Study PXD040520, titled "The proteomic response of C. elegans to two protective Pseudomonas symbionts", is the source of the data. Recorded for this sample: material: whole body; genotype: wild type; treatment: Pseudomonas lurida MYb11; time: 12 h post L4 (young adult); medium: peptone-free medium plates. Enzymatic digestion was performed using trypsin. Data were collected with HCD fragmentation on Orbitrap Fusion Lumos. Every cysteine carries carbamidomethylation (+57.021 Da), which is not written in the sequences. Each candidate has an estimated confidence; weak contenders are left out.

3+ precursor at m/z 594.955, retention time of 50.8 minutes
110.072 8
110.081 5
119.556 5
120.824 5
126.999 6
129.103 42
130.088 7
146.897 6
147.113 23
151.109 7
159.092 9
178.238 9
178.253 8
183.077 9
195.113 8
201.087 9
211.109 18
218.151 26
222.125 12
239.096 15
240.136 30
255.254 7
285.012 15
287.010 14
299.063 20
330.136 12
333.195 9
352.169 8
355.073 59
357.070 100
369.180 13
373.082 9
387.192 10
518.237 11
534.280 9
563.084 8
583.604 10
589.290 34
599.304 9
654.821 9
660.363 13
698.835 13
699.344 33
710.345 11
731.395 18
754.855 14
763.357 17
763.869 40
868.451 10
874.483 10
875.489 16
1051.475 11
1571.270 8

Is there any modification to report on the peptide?
No modifications to list.

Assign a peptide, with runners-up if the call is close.
1) EKEAEEAQHAALEEAK [very strong, 99%]

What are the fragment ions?
110.072 [imm. H], 129.103 [y1-H2O+], 130.088 [y1-NH3+], 147.113 [y1+], 218.151 [y2+], 240.136 [b2-H2O+], 369.180 [b3-H2O+], 387.192 [b3+], 534.280 [y10++], 589.290 [precursor-NH3+++], 660.363 [y6+], 698.835 [y13++], 731.395 [y7+], 754.855 [y14-NH3++], 763.357 [y14++], 868.451 [y8+]

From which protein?
Asparagine--tRNA ligase, cytoplasmic (nars-1, Q19722), residues 80 to 95.

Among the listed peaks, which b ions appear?
b3.

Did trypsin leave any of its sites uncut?
Missed cleavages: 1; C-terminal to K2.

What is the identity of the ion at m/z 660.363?
At m/z 660.363: y6+, corresponding to the last 6 residues (ALEEAK), charge 1+.